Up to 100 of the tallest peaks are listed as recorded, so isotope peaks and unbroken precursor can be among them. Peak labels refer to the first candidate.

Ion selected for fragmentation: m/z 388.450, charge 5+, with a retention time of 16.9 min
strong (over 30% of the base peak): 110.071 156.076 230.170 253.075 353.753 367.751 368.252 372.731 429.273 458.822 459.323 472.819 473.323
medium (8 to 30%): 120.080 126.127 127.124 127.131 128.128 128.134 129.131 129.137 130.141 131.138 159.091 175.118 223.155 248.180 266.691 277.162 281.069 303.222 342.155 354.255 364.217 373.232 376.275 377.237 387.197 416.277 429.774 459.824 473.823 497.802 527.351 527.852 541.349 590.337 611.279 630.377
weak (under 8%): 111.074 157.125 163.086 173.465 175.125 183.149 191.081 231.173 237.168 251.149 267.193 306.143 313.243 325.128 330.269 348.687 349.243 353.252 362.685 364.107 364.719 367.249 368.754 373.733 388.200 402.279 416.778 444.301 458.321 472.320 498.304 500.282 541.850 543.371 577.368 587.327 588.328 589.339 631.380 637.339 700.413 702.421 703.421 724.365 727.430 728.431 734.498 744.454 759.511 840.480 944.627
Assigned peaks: 376.275 [y1 +K(+229.16)], 266.691 [y2++ +R], 744.454 [y4 +PD], 372.731 [y4++], 429.273 [y5++ +L], 497.802 [y6++ +H], 377.237 [b1 +(+229.16)-F], 734.498 [b2 +K(+229.16)], 367.751 [b2++], 416.277 [b3++ +P], 944.627 [b4 +I], 472.819 [b4++], 541.349 [b5++ +H], 630.377 [y3-NH3], 727.430 [y4-NH3], 364.217 [y4-NH3++], 349.243 [a1], 223.155 [internal IH-CO], 251.149 [internal IH], 110.071 [H immonium], 120.080 [F immonium], 230.170 [whole tag], 126.127 [reporter ion], 127.124 [reporter ion], 127.131 [reporter ion], 128.128 [reporter ion], 128.134 [reporter ion], 129.131 [reporter ion], 129.137 [reporter ion], 130.141 [reporter ion], 131.138 [reporter ion], 111.074 [H immonium iso1], 231.173 [whole tag iso1], 267.193 [y2++ iso1], 364.719 [y4-NH3++ iso1], 368.252 [b2++ iso1], 368.754 [b2++ iso2], 373.232 [y4++ iso1], 373.733 [y4++ iso2], 416.778 [b3++ iso1], 429.774 [y5++ iso1], 473.323 [b4++ iso1], 473.823 [b4++ iso2], 498.304 [y6++ iso1], 541.850 [b5++ iso1], 631.380 [y3-NH3 iso1], 728.431 [y4-NH3 iso1]
Candidate: (+229.16)-FK(+229.16)PIHLPDRK(+229.16) (confident)
Elemental formula: C83[13C]12H155N20[15N]3O19
Matched intensity: 62%
Bond coverage: 8 of 9
From protein: 2-isopropylmalate synthase (CTHT_0012270, G0S142)
Location: 14-23
Stretches of unproven order: P7-D8

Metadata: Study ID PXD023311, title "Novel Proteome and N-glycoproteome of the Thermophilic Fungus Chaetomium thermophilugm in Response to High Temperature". The analysed material came from Thermochaetoides thermophila. Conditions of this sample: strain: CGMCC 3.17990; material: mycelium; medium: CCM medium; time: 3 days growth; temperature: 30, 50 and 55 °C mixed in one TMT set; fraction: 18. For digestion, trypsin was used. MS instrument: Q Exactive Plus | fragmentation: HCD.